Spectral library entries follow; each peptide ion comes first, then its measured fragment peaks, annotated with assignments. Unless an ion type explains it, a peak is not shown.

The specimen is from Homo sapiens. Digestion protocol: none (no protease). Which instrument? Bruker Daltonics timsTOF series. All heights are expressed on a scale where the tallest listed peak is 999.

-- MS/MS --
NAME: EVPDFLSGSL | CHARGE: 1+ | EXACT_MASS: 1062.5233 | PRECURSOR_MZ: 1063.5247
348.189: 22 internal FLS
360.149: 125 internal PDF
363.183: 28 y4
376.181: 12 internal DFL
458.260: 29 y5-H2O
473.234: 163 internal PDFL
476.267: 70 y5
560.265: 179 a5
570.250: 91 b5-H2O
588.268: 120 b5
617.287: 82 internal PDFLSG
623.336: 51 y6
673.345: 45 a6
683.330: 45 b6-H2O
701.348: 272 b6
770.361: 57 b7-H2O
788.386: 103 b7
817.406: 151 y8-H2O
835.414: 999 y8
845.406: 40 b8
904.435: 28 a9
916.460: 13 y9-H2O
932.424: 108 b9
1045.528: 52 precursor-H2O
ID confidence: 99%